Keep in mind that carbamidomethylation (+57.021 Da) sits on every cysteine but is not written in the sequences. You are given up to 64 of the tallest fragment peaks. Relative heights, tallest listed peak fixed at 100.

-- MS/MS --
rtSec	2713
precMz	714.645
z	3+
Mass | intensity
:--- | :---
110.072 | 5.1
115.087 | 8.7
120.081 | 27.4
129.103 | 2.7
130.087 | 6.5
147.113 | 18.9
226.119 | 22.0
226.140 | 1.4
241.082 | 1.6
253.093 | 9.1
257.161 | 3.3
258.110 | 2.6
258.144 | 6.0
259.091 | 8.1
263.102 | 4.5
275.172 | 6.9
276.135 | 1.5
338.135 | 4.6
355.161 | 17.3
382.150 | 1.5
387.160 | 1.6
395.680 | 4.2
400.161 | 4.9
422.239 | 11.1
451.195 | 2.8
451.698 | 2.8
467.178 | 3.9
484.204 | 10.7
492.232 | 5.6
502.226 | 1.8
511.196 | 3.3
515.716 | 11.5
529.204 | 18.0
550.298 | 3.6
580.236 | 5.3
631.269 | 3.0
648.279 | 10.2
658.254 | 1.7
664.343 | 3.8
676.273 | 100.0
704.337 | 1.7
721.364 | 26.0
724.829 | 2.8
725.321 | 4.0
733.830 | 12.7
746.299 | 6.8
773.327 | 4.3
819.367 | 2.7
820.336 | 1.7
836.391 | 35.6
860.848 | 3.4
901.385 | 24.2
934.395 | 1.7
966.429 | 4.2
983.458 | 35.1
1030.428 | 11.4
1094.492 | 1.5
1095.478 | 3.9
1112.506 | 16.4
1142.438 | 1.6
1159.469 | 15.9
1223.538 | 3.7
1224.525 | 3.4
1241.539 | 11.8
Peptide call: HDFEFPQEEFDGNQFQK 0.99
Monoisotopic mass: 2140.9126 Da
Bonds covered: 15 of 16
Neutral mass: 2140.913 Da
Residues the ladder does not order: H1-D2
Peak identities:
H immonium: 110.072
F immonium: 120.081
y1-H2O: 129.103
y1-NH3: 130.087
y1: 147.113
int PQ: 226.119
int EE-H2O: 241.082
b2: 253.093
y2-H2O: 257.161
int QE: 258.110
y2-NH3: 258.144
int EE: 259.091
int DF: 263.102
y2: 275.172
int QF: 276.135
int PQE: 355.161
b3-H2O: 382.150
b3: 400.161
y3: 422.239
b7^2: 451.195
b7^2+i: 451.698
int PQEE: 484.204
y8^2: 492.232
b4-H2O: 511.196
b8^2: 515.716
b4: 529.204
y4: 550.298
b9^2: 580.236
int PQEEF: 631.269
a5: 648.279
y5: 664.343
b5: 676.273
y6-NH3: 704.337
y6: 721.364
y12-H2O^2: 724.829
y12-NH3^2: 725.321
y12^2: 733.830
int PQEEFD: 746.299
b6: 773.327
y7-NH3: 819.367
y7: 836.391
b14^2: 860.848
b7: 901.385
y8-NH3: 966.429
y8: 983.458
b8: 1030.428
y9-H2O: 1094.492
y9-NH3: 1095.478
y9: 1112.506
b9-NH3: 1142.438
b9: 1159.469
y10-H2O: 1223.538
y10-NH3: 1224.525
y10: 1241.539

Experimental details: Derived from Homo sapiens. The proteins underwent trypsin digestion. Ion dissociation was performed by HCD.